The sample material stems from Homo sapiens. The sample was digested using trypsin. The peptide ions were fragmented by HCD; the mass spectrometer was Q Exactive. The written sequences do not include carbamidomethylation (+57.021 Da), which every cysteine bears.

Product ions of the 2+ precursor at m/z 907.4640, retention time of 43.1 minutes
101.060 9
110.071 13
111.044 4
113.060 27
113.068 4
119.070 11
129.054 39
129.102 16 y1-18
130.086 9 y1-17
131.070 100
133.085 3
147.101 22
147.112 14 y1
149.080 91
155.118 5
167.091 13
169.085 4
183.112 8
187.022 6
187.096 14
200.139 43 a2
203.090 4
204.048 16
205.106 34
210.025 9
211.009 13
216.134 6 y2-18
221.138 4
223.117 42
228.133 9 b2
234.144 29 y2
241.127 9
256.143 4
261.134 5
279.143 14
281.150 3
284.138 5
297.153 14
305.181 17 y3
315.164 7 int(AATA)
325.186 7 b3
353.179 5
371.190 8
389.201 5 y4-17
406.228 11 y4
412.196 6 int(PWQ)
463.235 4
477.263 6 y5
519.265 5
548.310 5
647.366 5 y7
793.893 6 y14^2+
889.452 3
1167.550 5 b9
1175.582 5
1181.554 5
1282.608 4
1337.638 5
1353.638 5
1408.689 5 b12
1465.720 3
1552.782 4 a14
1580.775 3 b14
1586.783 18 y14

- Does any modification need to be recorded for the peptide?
  No reportable modification.

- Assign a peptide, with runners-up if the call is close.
  NLPWQQERDVAATASK
Est. probability: 0.99

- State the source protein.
  Transport and Golgi organization protein 1 homolog (MIA3, Q5JRA6), residues 654 to 669.